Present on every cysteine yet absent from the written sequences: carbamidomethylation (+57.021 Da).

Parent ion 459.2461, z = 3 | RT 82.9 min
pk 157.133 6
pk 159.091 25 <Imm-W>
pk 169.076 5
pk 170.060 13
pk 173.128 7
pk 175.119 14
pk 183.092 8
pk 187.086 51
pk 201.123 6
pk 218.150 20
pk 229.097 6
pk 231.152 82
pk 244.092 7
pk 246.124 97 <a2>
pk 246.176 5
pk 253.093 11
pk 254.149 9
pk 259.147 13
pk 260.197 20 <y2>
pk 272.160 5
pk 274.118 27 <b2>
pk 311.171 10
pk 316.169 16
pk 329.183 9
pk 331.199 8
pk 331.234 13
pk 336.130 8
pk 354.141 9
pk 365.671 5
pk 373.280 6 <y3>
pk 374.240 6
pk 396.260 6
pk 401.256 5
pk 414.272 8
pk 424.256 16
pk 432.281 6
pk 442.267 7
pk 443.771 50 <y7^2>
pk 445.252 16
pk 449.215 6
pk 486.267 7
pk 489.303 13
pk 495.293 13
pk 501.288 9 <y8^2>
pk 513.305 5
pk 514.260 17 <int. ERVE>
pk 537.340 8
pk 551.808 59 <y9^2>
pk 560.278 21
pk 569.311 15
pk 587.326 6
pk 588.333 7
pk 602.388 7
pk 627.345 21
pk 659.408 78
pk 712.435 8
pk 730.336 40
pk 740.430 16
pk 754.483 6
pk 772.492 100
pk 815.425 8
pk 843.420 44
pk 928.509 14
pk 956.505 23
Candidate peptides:
  SWTDERVELLK, confident, 99%
Elemental formula: C61H98N16O20 | Matched intensity: 26% | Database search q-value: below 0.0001 | From protein: GcrA cell cycle regulator (SPO0956, Q5LUU6) | Order not fixed by the main ion series: S1-W2, E5-E8, L10-K11

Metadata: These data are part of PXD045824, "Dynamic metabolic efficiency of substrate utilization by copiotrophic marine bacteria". Species listed for the study: Alteromonas macleodii and Ruegeria pomeroyi DSS-3. Experimental condition: strain: DSS-3; material: cells; medium: glucose + acetate. enzyme=trypsin. Instrument of acquisition: Orbitrap Fusion.